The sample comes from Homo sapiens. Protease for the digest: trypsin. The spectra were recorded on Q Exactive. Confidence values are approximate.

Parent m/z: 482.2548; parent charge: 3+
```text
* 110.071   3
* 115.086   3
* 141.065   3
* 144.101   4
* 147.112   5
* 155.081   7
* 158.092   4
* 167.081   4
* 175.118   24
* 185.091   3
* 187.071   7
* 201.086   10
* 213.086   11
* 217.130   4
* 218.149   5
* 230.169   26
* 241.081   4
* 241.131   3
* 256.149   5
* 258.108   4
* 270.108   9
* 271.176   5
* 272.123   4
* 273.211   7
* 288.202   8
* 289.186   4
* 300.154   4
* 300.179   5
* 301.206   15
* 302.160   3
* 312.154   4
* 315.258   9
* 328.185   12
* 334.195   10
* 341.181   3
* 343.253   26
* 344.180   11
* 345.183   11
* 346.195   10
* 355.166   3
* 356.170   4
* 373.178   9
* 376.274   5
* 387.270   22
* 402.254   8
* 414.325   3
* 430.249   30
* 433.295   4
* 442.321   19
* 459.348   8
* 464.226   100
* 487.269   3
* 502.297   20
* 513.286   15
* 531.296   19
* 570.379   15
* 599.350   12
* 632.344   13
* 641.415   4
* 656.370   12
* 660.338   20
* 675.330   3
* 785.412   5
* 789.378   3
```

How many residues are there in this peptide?
Number of residues: 11.

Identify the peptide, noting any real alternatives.
(tmt)-AETEEGPDVLR
ID confidence: 99%
Lower-ranked matches: none

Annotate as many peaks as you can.
175.118 → y1
288.202 → y2
387.270 → y3
502.297 → y4
599.350 → y5
300.179 → y5²⁺
656.370 → y6
785.412 → y7
301.206 → b1
430.249 → b2
531.296 → b3
660.338 → b4
789.378 → b5
158.092 → y1-NH3
271.176 → y2-NH3
513.286 → b3-H2O
273.211 → a1
402.254 → a2
632.344 → a4
270.108 → int(GPD)
312.154 → int(PDV)
328.185 → int(DVL)
230.169 → tag ion

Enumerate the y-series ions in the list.
y1, y2, y3, y4, y5, y6 and y7.

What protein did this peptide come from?
Protein transport protein Sec23A (SEC23A, Q15436), residues 534 to 544.

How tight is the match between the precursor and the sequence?
m/z (calc) = 482.2542; error = +1.2 ppm.